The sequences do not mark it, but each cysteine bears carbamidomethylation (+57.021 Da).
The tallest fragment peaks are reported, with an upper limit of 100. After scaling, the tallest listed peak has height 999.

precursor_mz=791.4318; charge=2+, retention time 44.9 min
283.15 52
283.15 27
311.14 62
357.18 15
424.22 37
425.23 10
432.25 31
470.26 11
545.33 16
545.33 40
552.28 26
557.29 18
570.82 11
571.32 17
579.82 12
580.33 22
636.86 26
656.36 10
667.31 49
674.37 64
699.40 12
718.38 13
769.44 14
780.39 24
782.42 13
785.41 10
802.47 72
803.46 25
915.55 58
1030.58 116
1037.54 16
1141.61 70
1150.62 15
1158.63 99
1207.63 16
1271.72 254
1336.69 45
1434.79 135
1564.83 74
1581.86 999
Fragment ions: 283.15 [a2]; 311.14 [b2]; 357.18 [internal-LQD]; 424.22 [b3]; 432.25 [y4]; 470.26 [internal-LQDL]; 545.33 [y5]; 552.28 [b4]; 570.82 [y10-H2O 2+]; 571.32 [y10-NH3 2+]; 579.82 [y10 2+]; 656.36 [y6-H2O]; 667.31 [b5]; 674.37 [y6]; 718.38 [b12 2+]; 780.39 [b6]; 782.42 [precursor-H2O 2+]; 802.47 [y7]; 915.55 [y8]; 1030.58 [y9]; 1037.54 [b8]; 1141.61 [y10-NH3]; 1150.62 [b9]; 1158.63 [y10]; 1207.63 [b10]; 1271.72 [y11]; 1336.69 [b11]; 1434.79 [y12]; 1581.86 [precursor]
Possible peptides:
1. FYLQDLKELGEVK (0.99)
PTMs: none | Elemental formula: C74H116N16O22

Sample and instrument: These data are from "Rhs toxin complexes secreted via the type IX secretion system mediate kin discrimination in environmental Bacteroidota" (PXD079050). The biological material was derived from Chryseobacterium nematophagum. Experimental condition: material: culture supernatant (secreted proteins); genotype: wild type; time: overnight culture; extract: TCA precipitation. The sample was digested using trypsin. Source instrument: timsTOF HT.